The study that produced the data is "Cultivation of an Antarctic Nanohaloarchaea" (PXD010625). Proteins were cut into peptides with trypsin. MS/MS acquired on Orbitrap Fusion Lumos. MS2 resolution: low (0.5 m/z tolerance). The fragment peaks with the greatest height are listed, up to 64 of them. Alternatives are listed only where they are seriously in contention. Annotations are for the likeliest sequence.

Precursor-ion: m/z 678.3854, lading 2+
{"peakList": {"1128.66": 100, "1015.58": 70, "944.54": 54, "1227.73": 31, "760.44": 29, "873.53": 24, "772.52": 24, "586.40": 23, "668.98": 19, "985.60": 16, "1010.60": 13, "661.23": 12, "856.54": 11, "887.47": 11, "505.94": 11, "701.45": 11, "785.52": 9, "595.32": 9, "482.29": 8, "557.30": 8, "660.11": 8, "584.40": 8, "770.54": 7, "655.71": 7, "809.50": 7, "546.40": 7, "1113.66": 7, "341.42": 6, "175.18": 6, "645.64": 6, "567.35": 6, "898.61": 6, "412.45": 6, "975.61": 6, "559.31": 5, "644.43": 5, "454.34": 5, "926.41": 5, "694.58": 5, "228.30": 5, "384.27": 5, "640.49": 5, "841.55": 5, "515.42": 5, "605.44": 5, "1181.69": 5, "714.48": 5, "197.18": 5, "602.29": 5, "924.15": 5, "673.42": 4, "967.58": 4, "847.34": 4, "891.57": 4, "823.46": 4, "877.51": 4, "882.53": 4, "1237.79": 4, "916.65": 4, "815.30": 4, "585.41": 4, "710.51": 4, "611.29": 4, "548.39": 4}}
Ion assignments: 175.18: y1, 515.42: y5, 586.40: y6, 701.45: y7, 772.52: y8, 887.47: y9, 944.54: y10, 1015.58: y11, 1128.66: y12, 1227.73: y13, 228.30: b2, 341.42: b3, 584.40: b6, 770.54: b8, 841.55: b9, 898.61: b10, 1181.69: b13, 567.35: b6-NH3, 823.46: b9-H2O, 384.27: a4
Rank 1: KVLAGDADAGLGLR, strong; KVIAGDADAGLGLR, very weak
The sequence fits with Ile and with Leu.
Modified residues: none; Chemical formula: C58H102N18O19; Precursor mass error: -0.5 ppm; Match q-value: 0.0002; Precursor neutral mass: 1354.756 Da